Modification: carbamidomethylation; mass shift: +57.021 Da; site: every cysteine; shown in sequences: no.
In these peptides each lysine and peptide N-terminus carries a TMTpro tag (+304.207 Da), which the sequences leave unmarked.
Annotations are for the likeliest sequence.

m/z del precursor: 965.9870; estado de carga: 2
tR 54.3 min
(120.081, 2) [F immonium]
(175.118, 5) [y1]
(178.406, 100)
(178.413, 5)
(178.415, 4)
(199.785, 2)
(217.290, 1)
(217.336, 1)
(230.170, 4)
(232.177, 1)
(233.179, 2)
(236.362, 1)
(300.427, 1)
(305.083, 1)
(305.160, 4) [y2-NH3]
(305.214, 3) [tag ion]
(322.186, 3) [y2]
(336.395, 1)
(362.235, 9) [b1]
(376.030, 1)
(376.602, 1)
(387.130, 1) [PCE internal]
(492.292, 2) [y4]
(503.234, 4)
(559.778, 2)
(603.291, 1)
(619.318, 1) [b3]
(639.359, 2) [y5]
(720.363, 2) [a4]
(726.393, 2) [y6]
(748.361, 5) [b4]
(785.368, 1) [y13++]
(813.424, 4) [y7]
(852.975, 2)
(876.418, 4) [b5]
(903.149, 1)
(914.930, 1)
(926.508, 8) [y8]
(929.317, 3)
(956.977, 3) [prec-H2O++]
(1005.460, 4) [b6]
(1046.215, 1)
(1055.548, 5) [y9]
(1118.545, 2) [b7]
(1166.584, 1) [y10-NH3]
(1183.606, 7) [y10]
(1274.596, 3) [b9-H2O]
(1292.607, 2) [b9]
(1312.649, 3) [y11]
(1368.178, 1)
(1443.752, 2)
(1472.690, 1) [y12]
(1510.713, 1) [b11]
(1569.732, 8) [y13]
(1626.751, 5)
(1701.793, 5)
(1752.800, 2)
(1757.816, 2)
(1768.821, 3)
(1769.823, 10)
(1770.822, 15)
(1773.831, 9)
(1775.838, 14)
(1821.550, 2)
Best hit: GPCEQELSSFAVFR
Match probability: 99%
Precursor error: +0.8 ppm
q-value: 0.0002
Taxon: Homo sapiens
Precursor neutral mass: 1929.959 Da

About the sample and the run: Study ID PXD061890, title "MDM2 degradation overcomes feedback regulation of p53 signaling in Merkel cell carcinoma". The biological material was derived from Homo sapiens. For digestion, trypsin was used. MS2 spectra: HCD, acquired on Orbitrap Fusion Lumos.